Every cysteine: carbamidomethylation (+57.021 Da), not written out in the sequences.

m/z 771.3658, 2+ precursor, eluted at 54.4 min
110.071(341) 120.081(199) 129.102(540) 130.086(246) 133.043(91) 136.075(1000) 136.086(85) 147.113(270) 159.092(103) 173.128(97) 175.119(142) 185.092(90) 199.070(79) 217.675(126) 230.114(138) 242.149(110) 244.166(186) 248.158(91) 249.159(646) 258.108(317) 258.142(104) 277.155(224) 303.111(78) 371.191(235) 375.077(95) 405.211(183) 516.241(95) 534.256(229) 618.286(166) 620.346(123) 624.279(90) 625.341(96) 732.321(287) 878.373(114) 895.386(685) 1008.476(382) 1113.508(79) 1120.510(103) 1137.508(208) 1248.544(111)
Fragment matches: y1 +K = 147.113, y5 = 618.286, y6 +N = 732.321, y7 +Y = 895.386, y8 +I = 1008.476, y9 +E = 1137.508, b2 +YL = 277.155, b3 +Q = 405.211, b4 +E = 534.256, y1-H2O = 129.102, y1-NH3 = 130.086, y2-NH3 = 258.142, y7-NH3 = 878.373, y9-NH3 = 1120.510, y10-NH3 = 1248.544, y10-H2O++ = 624.279, b4-H2O = 516.241, a2 = 249.159, internal-QE-CO = 230.114, internal-LQ = 242.149, internal-QE = 258.108, internal-LQE = 371.191, Y immonium = 136.075
Best candidate: YLQEIYNS[Formyl]NNQK
Chance of being right: 0.85
Could also be: anything else, probability 0.15
Molecular formula: C67H100N18O24
Calculated monoisotopic mass: 1540.7158 Da
Error: +0.8 ppm
Matched intensity: 76%
Bond coverage: 7 of 11
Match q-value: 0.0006
Organism: Homo sapiens
Order not shown by the fragments: Y1-L2, S8-Q11

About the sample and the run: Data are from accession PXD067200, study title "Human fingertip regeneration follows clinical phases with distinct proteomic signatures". Species: Homo sapiens. Recorded for this sample: material: wound fluid; clinical group: fingertip amputation wound; treatment: silicone finger cap. Proteolytic enzyme: trypsin. Instrument for these spectra: Q Exactive HF.